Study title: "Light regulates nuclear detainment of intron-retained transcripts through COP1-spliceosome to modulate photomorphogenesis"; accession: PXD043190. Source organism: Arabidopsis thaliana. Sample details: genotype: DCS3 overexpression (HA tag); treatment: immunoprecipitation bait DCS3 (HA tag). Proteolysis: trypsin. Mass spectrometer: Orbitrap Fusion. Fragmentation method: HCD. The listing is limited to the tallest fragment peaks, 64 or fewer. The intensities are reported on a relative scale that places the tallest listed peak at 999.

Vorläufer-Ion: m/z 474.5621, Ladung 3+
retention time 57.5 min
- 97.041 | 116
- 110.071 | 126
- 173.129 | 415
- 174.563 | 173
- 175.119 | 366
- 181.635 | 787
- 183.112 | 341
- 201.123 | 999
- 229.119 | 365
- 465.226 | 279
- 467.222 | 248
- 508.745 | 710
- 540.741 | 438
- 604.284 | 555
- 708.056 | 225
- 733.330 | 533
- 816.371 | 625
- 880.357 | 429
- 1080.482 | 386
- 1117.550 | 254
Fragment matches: 175.119 y1 +R, 467.222 y3 +YE, 604.284 y4 +H, 733.330 y5 +E, 880.357 y6 +M[Oxidation], 1080.482 y8 +SL, 540.741 y8^2+, 229.119 b2 +LD, 508.745 y8-64^2+, 201.123 a2, 110.071 imm H
Putative peptide: LDLSLM[Oxidation]EHYER (99%)
Modifications: oxidation on M6 | Formula: C61H96N16O21S | Mass error: -0.8 ppm | Precursor neutral mass: 1420.664 Da